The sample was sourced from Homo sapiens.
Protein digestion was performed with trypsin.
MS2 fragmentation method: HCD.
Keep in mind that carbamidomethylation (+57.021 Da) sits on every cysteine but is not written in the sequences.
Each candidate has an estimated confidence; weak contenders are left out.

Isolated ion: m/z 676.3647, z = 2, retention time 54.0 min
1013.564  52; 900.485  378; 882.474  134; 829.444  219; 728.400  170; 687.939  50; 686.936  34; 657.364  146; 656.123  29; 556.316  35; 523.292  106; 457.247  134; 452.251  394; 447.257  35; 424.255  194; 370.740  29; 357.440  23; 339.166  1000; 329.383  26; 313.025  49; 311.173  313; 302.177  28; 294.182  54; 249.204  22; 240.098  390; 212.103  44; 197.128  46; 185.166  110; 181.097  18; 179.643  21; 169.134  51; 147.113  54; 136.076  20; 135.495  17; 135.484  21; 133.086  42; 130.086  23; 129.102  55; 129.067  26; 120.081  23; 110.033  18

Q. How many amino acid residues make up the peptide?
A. A total of 12 residues.

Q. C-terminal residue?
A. Residue: lysine (K).

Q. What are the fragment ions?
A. 339.166 = b3, 452.251 = b4, 240.098 = b2, 900.485 = y8, 311.173 = a3, 829.444 = y7, 424.255 = a4, 728.400 = y6, 657.364 = y5, 457.247 = y3, 882.474 = y8-H2O, 523.292 = b5, 129.102 = y1-H2O, 147.113 = y1, 294.182 = y2, 1013.564 = y9, 212.103 = a2, 556.316 = y4, 120.081 = F immonium, 130.086 = y1-NH3, 136.076 = Y immonium

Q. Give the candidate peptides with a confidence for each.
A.
  [-17.0265]-QQVIATATVYFK [99%]